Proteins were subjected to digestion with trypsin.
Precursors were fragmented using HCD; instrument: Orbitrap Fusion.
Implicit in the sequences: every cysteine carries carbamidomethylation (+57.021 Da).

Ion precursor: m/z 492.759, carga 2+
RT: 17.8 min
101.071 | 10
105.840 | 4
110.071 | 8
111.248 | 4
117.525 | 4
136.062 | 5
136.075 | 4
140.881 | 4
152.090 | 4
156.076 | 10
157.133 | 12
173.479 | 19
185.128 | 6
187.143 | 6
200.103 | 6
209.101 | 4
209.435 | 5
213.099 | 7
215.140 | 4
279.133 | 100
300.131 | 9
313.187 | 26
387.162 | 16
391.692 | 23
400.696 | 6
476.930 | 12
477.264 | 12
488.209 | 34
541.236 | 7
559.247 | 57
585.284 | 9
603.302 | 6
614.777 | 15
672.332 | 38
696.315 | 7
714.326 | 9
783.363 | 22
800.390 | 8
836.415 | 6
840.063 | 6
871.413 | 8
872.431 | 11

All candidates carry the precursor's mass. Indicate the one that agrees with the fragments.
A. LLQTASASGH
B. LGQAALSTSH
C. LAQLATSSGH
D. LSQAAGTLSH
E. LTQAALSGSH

C
Matching the b and y ions to the spectrum gives 4 for A, 2 for B, 11 for C, 2 for D and 5 for E.

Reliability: high, 99%
Ion assignments: 101.071 immonium Q; 110.071 immonium H; 156.076 y1; 157.133 a2; 185.128 b2; 200.103 int AQ; 213.099 y2; 300.131 y3; 313.187 b3; 387.162 y4; 391.692 y8-H2O++; 400.696 y8++; 488.209 y5; 541.236 y6-H2O; 559.247 y6; 672.332 y7; 783.363 y8-NH3; 800.390 y8